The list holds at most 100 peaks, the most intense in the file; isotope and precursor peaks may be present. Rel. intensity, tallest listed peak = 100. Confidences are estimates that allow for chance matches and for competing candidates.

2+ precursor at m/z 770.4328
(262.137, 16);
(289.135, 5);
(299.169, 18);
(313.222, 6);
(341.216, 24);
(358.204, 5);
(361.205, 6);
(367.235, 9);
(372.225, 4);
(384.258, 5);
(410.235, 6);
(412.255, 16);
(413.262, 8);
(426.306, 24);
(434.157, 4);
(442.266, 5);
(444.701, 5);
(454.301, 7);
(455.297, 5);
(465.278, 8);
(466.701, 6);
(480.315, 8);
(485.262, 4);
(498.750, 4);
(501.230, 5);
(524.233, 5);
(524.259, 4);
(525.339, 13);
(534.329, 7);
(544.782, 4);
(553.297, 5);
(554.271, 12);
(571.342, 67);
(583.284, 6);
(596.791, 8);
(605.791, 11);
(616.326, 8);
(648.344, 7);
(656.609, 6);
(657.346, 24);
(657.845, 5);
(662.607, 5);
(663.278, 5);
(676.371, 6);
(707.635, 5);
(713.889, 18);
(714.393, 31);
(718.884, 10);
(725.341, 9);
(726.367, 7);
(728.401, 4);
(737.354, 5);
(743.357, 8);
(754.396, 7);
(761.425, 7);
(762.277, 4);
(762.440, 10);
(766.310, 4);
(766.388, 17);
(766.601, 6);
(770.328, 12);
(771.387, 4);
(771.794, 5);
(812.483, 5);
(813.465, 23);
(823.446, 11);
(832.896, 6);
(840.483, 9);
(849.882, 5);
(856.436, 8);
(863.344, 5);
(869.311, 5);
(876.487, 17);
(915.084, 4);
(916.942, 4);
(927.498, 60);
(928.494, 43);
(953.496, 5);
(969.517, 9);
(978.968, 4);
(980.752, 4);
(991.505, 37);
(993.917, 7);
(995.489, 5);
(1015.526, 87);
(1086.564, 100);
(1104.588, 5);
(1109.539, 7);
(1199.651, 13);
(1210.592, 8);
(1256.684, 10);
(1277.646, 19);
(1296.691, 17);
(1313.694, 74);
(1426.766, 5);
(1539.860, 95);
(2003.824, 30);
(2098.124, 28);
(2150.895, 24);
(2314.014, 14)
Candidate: IIGGLASDLEPIVDK (very strong)
Modifications: none | Calculated mass: 1538.8556 Da | Precursor mass error: -2.9 ppm | Share of listed intensity explained: 50% | Backbone bonds with an ion: 11 of 14 | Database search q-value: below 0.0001 | Source protein: Uncharacterized LOC109058446 (apoa2, A0A8C2GIT7) | Position in protein: 107-121 | Measured neutral mass: 1538.851 Da | Residues whose order the peaks leave open: S7-D8, P11-I12, D14-K15
Annotation: 262.14 = y2, 361.21 = y3, 571.34 = y5, 813.47 = y7, 1015.53 = y9, 1086.56 = y10, 1199.65 = y11, 1256.68 = y12, 1313.69 = y13, 657.35 = y13^2+, 1426.77 = y14, 713.89 = y14^2+, 341.22 = b4, 454.30 = b5, 525.34 = b6, 840.48 = b9, 969.52 = b10, 648.34 = y13-H2O^2+, 313.22 = a4, 426.31 = a5, 812.48 = a9, 761.43 = precursor-H2O^2+, 1539.86 = precursor, 299.17 = internal GGLA, 657.85 = y13^2+ M+1, 714.39 = y14^2+ M+1

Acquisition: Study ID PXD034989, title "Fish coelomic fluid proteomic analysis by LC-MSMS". The digest was prepared with trypsin. Data were collected on timsTOF Pro.